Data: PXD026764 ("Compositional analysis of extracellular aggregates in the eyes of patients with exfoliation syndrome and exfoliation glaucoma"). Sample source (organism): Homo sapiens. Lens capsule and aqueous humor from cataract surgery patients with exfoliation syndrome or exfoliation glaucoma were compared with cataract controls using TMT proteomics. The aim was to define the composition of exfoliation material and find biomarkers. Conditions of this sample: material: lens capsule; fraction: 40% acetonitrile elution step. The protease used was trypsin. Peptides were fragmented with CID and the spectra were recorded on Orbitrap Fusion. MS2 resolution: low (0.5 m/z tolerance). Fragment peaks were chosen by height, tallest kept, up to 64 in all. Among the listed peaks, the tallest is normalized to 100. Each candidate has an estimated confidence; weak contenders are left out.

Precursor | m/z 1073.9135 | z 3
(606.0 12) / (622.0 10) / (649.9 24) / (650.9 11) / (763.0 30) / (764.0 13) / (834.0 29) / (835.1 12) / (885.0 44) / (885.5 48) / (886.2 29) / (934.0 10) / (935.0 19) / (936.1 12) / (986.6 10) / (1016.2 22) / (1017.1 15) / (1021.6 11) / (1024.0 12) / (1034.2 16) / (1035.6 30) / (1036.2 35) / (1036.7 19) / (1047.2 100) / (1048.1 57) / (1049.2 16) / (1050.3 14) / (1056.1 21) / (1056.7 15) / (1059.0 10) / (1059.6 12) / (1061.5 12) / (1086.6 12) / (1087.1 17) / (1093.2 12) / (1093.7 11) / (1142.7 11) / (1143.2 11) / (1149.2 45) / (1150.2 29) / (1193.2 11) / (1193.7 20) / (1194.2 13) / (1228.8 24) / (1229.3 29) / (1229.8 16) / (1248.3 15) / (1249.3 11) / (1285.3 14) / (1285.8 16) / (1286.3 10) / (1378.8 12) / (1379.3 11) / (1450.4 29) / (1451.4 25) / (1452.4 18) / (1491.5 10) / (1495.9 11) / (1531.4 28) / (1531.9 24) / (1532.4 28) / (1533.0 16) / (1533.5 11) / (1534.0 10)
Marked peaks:
- 1047.2: y7
- 1491.5: y9
- 885.5: y11^2
- 1036.2: y14^2
- 1093.2: y15^2
- 1142.7: y16^2
- 1193.7: y17^2
- 1229.3: y18^2
- 1285.3: y19^2
- 1378.8: y20^2
- 649.9: b3
- 763.0: b4
- 834.0: b5
- 935.0: b6
- 1034.2: b7
- 1149.2: b8
- 1248.3: b9
- 1450.4: b11
- 1086.6: b15^2
- 1016.2: b7-H2O
- 622.0: a3
- 650.9: b3+i
- 764.0: b4+i
- 835.1: b5+i
- 936.1: b6+i
- 1017.1: b7-H2O+i
- 1048.1: y7+i
- 1150.2: b8+i
- 1249.3: b9+i
- 1451.4: b11+i
Likeliest peptide: [TMT6plex]-SFWLATVDVSDMFSK[TMT6plex]P[Oxidation]QSETLK[TMT6plex] (98%)
PTMs: a TMT 6/10/11-plex tag on the N-terminus, a TMT 6/10/11-plex tag on K15, oxidation on P16 and a TMT 6/10/11-plex tag on K22
Chemical formula: C138[13C]12H234N29[15N]3O43S
Calculated monoisotopic mass: 3218.7142 Da
Share of listed intensity explained: 56%
Protein match: Collagen alpha-5(IV) chain (COL4A5, P29400)
Precursor neutral mass: 3218.719 Da
Termini: one end was not made by the enzyme
Order not fixed by the main ion series: S1-F2, S10-D11, M12-F13, S14-K15, P16-K22